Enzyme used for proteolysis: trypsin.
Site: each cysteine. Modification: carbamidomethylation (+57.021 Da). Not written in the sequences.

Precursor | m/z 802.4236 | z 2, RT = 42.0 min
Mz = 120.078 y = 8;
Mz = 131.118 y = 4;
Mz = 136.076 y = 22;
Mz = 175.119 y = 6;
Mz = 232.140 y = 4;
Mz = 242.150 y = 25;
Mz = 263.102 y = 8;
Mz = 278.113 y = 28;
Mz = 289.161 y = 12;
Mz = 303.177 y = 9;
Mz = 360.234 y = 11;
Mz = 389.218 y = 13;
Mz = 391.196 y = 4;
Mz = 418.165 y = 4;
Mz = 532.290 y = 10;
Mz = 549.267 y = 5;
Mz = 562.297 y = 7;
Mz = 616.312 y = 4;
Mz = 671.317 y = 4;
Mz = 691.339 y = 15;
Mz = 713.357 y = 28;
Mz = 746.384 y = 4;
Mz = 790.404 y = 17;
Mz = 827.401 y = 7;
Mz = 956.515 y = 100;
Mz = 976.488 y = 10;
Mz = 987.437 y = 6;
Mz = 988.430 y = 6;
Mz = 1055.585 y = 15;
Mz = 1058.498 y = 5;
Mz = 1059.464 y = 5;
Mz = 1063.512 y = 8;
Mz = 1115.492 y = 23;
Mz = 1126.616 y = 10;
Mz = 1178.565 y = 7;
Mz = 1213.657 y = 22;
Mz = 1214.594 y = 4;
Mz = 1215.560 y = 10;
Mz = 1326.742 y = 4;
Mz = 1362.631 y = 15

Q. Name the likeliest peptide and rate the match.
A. YNISAVPIVDKDNR
How sure: firm

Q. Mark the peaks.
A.
136.076 → Imm-Y
175.119 → y(1)
278.113 → b(2)
289.161 → y(2)
391.196 → b(3)
532.290 → y(4)
549.267 → b(5)
746.384 → y(6)
956.515 → y(8)
1055.585 → y(9)
1126.616 → y(10)
1213.657 → y(11)
1326.742 → y(12)
Likely also present: IQFVGACNPPTDAGR/2 at m/z 801.89, with y(2) 232.140, b(2) 242.150, y(3) 303.177, b(3) 389.218, y(7) 713.357, y(8) 827.401, y(9) 987.437, y(11) 1115.492